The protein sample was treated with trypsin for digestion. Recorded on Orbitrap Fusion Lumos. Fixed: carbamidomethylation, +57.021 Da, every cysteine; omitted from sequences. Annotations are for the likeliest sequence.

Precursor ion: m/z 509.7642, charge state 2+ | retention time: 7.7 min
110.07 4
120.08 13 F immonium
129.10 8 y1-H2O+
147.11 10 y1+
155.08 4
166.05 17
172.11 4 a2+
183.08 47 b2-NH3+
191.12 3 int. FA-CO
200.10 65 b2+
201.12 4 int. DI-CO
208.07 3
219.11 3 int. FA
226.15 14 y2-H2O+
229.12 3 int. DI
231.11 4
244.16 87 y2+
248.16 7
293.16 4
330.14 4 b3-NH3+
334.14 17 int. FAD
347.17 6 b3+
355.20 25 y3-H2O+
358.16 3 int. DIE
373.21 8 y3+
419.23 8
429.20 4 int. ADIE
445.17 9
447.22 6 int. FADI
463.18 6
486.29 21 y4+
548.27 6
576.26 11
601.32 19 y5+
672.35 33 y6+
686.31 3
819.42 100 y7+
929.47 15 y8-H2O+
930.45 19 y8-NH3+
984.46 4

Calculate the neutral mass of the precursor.
1017.514 Da, which is the difference m/z − 1.00728 multiplied by 2.

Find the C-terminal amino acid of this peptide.
Lysine, symbol K.

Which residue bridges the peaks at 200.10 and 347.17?
Delta = 147.07; match: phenylalanine (F) (residue mass 147.07).

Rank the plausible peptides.
AQFADIEPK
Chance of being right: 0.99
Other candidates: nothing close

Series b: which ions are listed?
b2 and b3.